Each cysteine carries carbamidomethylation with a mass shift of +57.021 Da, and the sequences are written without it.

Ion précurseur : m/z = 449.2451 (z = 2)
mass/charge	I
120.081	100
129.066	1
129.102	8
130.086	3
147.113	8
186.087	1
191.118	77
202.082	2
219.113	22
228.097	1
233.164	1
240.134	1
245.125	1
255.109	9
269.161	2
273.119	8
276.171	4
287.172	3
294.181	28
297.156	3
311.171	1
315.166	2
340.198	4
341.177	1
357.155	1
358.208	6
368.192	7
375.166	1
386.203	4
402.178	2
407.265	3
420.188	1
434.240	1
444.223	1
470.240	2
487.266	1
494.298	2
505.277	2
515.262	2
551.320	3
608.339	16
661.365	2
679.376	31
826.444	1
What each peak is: {"y1 +K": 147.113, "y2 +F": 294.181, "y3 +I": 407.265, "y4 +S": 494.298, "y5 +G": 551.320, "y6 +G": 608.339, "y7 +A": 679.376, "y8 +F": 826.444, "b2 +AF": 219.113, "y1-H2O": 129.102, "y1-NH3": 130.086, "y2-H2O": 276.171, "y7-H2O": 661.365, "a2": 191.118, "int AG": 129.066, "int AGG": 186.087, "int GGS": 202.082, "int AGGS": 273.119, "int GGSI": 315.166, "immonium F": 120.081}
What it could be:
- AFAGGSIFK (confident, 99%)
Mods: none; Chemical formula: C43H64N10O11; Calculated monoisotopic mass: 896.4756 Da; Precursor mass error: +0.0 ppm; Observed mass: 896.476 Da

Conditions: The study's record names Spodoptera frugiperda and Trichoplusia ni. Experimental condition: strain: Sf21; material: cells; extract: tryptic peptides, high pH reversed-phase prefractionated; method: MaxQuant Andromeda peak list, HCD FTMS. The digestion used trypsin. Processing: isotope clusters collapsed and converted to charge 1; other peaks left as measured.